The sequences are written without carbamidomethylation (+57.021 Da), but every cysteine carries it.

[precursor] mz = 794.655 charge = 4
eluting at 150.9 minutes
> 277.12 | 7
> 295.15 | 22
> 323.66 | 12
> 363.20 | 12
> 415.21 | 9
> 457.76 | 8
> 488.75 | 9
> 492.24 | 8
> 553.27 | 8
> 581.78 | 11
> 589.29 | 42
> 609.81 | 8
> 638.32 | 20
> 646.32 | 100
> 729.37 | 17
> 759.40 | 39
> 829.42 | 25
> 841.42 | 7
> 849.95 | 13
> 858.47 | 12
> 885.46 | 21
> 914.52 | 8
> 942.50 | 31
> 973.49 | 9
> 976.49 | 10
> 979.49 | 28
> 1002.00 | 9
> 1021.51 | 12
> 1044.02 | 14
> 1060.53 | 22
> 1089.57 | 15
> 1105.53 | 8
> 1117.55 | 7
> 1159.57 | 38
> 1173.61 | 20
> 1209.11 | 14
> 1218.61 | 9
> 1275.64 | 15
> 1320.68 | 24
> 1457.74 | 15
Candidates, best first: {"IPDRPYSLFEGMAGAIHFLSDVLGPETSR": 0.99}
Modified residues: none
Elemental formula: C143H219N37O43S
Monoisotopic mass: 3174.5808 Da
Matched intensity: 90%
Protein: LanC-like protein 2 (LANCL2, Q9NS86)
Taxon: Homo sapiens
Stretches of unproven order: P2-S7, G14-I16, T27-R29
Peaks accounted for: int. FE at 277.12 | y5++ at 295.15 | y6++ at 323.66 | y3+ at 363.20 | b7++ at 415.21 | y4+ at 492.24 | y5+ at 589.29 | b10++ at 609.81 | b11++ at 638.32 | y6+ at 646.32 | y13++ at 729.37 | y7+ at 759.40 | b7+ at 829.42 | y16++ at 849.95 | y8+ at 858.47 | y17++ at 885.46 | b8+ at 942.50 | y9+ at 973.49 | y19++ at 979.49 | b18++ at 1002.00 | y28+++ at 1021.51 | y20++ at 1044.02 | y10+ at 1060.53 | b9+ at 1089.57 | y21++ at 1117.55 | b21++ at 1159.57 | y11+ at 1173.61 | b22++ at 1209.11 | b10+ at 1218.61 | b11+ at 1275.64 | y12+ at 1320.68 | y13+ at 1457.74

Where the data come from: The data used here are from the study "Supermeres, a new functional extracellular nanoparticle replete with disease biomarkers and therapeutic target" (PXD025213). The sample comes from Homo sapiens. Proteins were subjected to digestion with trypsin. Note that the data were acquired on Q Exactive Plus with HCD fragmentation.